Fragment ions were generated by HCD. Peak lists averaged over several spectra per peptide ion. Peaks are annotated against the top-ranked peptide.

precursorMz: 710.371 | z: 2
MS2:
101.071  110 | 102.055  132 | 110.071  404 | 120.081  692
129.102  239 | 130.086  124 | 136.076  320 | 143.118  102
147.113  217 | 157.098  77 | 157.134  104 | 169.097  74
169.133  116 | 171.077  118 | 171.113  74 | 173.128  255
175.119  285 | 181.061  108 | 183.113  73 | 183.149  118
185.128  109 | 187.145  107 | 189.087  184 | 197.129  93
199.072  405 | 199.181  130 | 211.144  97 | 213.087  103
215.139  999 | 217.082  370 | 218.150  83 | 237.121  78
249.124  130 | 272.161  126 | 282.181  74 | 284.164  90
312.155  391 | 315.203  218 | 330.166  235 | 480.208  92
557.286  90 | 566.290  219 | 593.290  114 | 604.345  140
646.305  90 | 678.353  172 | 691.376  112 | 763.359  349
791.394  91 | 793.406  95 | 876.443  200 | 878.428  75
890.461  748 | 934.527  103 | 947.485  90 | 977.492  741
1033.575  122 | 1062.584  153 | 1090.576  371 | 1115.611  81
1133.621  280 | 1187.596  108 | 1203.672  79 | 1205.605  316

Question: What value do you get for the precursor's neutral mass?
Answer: Evaluating 2 × (m/z − 1.00728) gives 1418.727 Da.

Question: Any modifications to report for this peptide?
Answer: Affirmative: a sodium ion in place of a proton on D11.

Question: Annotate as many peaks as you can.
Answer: 101.071: imm Q, 102.055: a1+, 189.087: a2+, 197.129: y2-H2O+, 199.072: b2-H2O+, 215.139: y2+, 217.082: b2+, 312.155: b3-H2O+, 330.166: b3+, 480.208: y4+, 593.290: y5+, 793.406: y7+, 890.461: y8+, 977.492: y9+, 1090.576: y10+, 1187.596: b11-H2O+, 1203.672: y11+, 1205.605: b11+

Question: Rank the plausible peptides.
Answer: ESLLSPSLIQDPV, carrying a sodium ion in place of a proton (+21.982 Da) at an undetermined site, very high